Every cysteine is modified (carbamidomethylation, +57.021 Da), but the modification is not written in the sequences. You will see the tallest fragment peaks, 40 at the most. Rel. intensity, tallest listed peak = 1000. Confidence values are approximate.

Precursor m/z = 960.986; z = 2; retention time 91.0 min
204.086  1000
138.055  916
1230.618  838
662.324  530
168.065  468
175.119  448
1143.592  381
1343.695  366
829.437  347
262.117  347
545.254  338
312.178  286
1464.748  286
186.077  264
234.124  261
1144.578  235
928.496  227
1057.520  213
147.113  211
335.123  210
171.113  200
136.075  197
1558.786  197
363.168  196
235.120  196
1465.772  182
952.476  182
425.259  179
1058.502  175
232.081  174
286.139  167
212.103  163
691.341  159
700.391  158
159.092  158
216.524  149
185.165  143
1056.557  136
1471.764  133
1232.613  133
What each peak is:
175.119	y1
312.178	y2
425.259	y3
700.391	y5
829.437	y6
928.496	y7
1056.557	y8
1143.592	y9
1230.618	y10
1343.695	y11
1471.764	y12
1558.786	y13
262.117	b2
363.168	b3
691.341	b6
234.124	a2
952.476	precursor-NH3^2+
Plausible peptides:
#1 NFTSQLSSQVEQFLHR: 0.99
Theoretical neutral mass: 1919.9490 Da; Intensity explained: 42%; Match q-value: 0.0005; From protein: Apolipoprotein B-100 (APOB, P04114); Species: Homo sapiens; Precursor neutral mass: 1919.957 Da; Specificity: one end was not made by the enzyme; Order not fixed by the main ion series: N1-F2, Q12-F13

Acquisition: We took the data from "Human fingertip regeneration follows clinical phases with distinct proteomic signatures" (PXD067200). The sample was prepared from Homo sapiens. Conditions of this sample: material: wound fluid; clinical group: fingertip amputation wound; treatment: silicone finger cap. The peptides result from digestion with trypsin. Source instrument: Q Exactive HF.